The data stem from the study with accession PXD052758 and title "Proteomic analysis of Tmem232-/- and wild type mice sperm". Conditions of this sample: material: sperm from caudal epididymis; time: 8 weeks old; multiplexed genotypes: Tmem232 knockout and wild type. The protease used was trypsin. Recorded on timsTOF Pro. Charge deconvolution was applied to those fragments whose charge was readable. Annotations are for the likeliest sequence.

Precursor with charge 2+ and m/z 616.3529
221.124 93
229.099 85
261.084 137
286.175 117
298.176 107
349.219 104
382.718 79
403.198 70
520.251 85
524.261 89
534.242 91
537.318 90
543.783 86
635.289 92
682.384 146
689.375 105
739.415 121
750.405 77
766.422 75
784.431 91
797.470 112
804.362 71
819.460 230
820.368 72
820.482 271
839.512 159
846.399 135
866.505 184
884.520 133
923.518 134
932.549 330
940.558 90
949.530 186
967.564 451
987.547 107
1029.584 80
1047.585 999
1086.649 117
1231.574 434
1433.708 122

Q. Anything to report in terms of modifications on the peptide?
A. No modification to report.

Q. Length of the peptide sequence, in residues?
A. 11 residues in total.

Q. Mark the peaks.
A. 1047.585 (y9) | 967.564 (b9) | 932.549 (y8) | 819.460 (y7) | 949.530 (b9-H2O) | 866.505 (b8) | 298.176 (int(PVT)) | 1029.584 (y9-H2O) | 750.405 (b7-NH3)

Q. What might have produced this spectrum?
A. ALDLTRPVTFV (almost certain, 99%)

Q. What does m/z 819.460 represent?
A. m/z 819.460 is due to y7, that is, the last 7 residues (TRPVTFV), charge 1+.